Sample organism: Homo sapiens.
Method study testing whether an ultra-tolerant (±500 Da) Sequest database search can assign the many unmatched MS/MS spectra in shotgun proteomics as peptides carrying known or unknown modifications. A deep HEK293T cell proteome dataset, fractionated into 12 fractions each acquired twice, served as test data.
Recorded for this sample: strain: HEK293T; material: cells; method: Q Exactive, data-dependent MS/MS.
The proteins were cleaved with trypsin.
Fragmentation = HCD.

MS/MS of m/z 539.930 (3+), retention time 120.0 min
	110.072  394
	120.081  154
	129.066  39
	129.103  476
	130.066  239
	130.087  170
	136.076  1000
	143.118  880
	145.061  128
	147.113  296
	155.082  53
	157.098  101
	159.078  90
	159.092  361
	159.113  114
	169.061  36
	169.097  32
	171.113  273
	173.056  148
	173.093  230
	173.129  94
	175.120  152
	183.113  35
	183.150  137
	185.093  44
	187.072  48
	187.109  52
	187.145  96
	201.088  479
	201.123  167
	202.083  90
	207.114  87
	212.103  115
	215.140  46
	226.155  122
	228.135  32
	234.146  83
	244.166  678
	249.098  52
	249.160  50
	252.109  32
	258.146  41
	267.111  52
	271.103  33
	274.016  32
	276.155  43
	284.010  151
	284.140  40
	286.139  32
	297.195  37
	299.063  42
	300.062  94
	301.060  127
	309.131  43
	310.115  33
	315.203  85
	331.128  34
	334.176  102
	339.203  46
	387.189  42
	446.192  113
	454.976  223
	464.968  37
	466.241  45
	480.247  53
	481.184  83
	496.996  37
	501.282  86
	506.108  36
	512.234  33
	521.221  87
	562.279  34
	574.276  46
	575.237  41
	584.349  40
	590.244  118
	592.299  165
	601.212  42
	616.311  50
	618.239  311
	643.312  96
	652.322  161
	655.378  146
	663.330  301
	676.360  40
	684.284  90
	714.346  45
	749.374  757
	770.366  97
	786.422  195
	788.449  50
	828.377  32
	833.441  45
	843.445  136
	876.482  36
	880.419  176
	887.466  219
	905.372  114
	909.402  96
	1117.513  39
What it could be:
1) [Carbamyl]-EHNGHITGIDWAPK (99%)
Modified residues: carbamylation on the N-terminus; Share of listed intensity explained: 32%; Bond coverage: 11 of 13; Order not fixed by the main ion series: N3-G4, G8-I9
Peak annotations: 147.113 [y1+]; 244.166 [y2+]; 315.203 [y3+]; 501.282 [y4+]; 616.311 [y5+]; 786.422 [y7+]; 887.466 [y8+]; 173.056 [b1+]; 310.115 [b2+]; 481.184 [b4+]; 618.239 [b5+]; 1117.513 [b10+]; 129.103 [y1-H2O+]; 130.087 [y1-NH3+]; 226.155 [y2-H2O+]; 297.195 [y3-H2O+]; 601.212 [b5-NH3+]; 145.061 [a1+]; 590.244 [a5+]; 286.139 [int. GID]; 309.131 [int. HNG]; 387.189 [int. TGID]; 446.192 [int. HNGH]; 110.072 [imm. H]; 159.092 [imm. W]